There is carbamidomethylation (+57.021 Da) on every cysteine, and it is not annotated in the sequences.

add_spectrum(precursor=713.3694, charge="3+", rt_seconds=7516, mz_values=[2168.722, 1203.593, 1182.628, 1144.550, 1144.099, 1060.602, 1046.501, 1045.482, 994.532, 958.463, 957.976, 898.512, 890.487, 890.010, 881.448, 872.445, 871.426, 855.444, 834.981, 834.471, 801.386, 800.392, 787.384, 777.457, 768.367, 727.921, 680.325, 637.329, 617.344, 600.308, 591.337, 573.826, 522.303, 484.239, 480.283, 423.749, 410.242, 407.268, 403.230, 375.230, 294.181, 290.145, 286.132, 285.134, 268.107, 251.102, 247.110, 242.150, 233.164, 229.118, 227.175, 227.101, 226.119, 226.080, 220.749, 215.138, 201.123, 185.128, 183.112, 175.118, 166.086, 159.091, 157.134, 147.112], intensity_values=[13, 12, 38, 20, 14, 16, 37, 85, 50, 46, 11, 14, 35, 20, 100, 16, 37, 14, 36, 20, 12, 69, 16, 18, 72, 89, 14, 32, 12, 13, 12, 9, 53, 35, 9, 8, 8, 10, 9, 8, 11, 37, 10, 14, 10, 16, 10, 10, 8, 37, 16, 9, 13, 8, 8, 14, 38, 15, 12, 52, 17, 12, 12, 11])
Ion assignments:
mz,ion
175.118,y1
375.230,y3
522.303,y4
637.329,y5
800.392,y6
871.426,y7
958.463,y8
1045.482,y9
1144.550,y10
285.134,b2
768.367,b7
881.448,b8
994.532,b9
157.134,LA-CO internal
183.112,TV-H2O internal
185.128,LA internal
201.123,TV internal
227.175,IL internal
229.118,DI internal
484.239,PLASD internal
Top hit: FHPLASDILVSSAYDFTVR (99%)
Chemical formula: C99H148N24O29 | Calculated monoisotopic mass: 2137.0844 Da | Share of listed intensity explained: 52% | Cleavages seen: 12 of 18 | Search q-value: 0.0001 | Protein: Coronin (MEDL_4686, A0A8S3Q202) | Organism: Mytilus edulis

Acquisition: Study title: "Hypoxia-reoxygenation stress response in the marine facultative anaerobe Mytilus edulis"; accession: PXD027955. Organism: Mytilus edulis. The protease used was trypsin. Note that the instrument was Q Exactive.